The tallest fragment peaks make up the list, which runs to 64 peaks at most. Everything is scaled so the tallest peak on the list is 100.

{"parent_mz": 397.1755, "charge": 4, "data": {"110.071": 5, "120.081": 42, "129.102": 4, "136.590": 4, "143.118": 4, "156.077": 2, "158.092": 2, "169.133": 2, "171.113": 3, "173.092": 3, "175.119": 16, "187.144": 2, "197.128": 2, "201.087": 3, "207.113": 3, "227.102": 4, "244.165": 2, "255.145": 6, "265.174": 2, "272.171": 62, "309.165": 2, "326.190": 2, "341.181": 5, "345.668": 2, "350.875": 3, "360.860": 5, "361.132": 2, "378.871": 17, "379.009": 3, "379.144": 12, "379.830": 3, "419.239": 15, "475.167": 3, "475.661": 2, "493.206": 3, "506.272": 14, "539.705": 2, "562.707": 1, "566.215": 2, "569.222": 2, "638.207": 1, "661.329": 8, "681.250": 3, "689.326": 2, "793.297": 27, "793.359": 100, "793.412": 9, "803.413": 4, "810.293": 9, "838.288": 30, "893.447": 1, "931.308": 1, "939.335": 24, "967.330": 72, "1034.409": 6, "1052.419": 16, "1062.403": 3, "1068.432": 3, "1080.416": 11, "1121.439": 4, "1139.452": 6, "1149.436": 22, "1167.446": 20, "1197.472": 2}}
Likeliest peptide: AEAEAQAEELSFPR with a calcium ion in place of two protons (+37.947 Da); the site is not settled
Confidence in the match: 90%
Precursor neutral mass: 1584.673 Da
Fragment assignments: imm. F at 120.081 | y2++ at 136.590 | y1-NH3 at 158.092 | a2 at 173.092 | y1 at 175.119 | b2 at 201.087 | y2-NH3 at 255.145 | y2 at 272.171 | y3 at 419.239 | y4 at 506.272 | b6 at 638.207 | a8 at 810.293 | b8 at 838.288 | a9 at 939.335 | b9 at 967.330 | a10 at 1052.419 | b10-H2O at 1062.403 | b10 at 1080.416 | a11 at 1139.452 | b11-H2O at 1149.436 | b11 at 1167.446

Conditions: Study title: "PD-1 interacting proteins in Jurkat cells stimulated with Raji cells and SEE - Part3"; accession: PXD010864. The specimen is from Homo sapiens. Conditions of this sample: strain: Jurkat T cells with Raji B cells; material: cell lysate; extract: Strep-Tactin affinity purification of PD-1 complexes. Digestion enzyme: trypsin. Data were collected on Orbitrap Fusion Lumos. The software merged each recognised isotope cluster into one peak at charge 1.